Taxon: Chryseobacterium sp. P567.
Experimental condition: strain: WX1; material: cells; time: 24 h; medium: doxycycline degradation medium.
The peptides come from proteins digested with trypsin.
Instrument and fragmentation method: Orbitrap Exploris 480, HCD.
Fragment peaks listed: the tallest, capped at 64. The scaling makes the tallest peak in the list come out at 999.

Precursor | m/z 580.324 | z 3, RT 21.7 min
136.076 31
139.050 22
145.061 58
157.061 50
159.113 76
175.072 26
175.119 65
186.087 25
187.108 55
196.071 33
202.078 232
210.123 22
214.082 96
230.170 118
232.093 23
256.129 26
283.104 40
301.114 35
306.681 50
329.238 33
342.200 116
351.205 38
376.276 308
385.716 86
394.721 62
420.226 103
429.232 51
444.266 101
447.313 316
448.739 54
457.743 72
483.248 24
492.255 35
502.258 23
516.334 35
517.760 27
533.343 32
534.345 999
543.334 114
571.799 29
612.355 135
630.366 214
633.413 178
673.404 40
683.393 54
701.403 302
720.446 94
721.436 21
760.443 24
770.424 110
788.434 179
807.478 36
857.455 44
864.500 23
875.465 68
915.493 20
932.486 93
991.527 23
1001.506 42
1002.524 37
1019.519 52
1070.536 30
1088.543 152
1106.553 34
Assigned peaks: [(376.276, "y1"), (447.313, "y2"), (534.345, "y3"), (633.413, "y4"), (720.446, "y5"), (807.478, "y6"), (864.500, "y7"), (329.238, "b1"), (444.266, "b2"), (543.334, "b3"), (630.366, "b4"), (701.403, "b5"), (788.434, "b6"), (875.465, "b7"), (932.486, "b8"), (1019.519, "b9"), (1106.553, "b10"), (516.334, "y3-H2O"), (612.355, "b4-H2O"), (683.393, "b5-H2O"), (770.424, "b6-H2O"), (857.455, "b7-H2O"), (1001.506, "b9-H2O"), (1088.543, "b10-H2O"), (673.404, "a5"), (760.443, "a6"), (991.527, "a9"), (145.061, "internal-SG"), (157.061, "internal-SS-H2O"), (159.113, "internal-VS-CO"), (175.072, "internal-SS"), (187.108, "internal-VS"), (214.082, "internal-SSG-H2O"), (232.093, "internal-SSG"), (230.170, "tag ion")]
Putative peptide: (+229.16)-VDVSASSGSSVSAK(+229.16)
Estimated confidence: 99%
Molecular formula: C67[13C]8H129N17[15N]2O27; Calculated monoisotopic mass: 1737.9514 Da; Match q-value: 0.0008; Protein: DUF2807 domain-containing protein (EU348_13955, A0A411DPE8); Residues: 203-216; Order taken from the database: none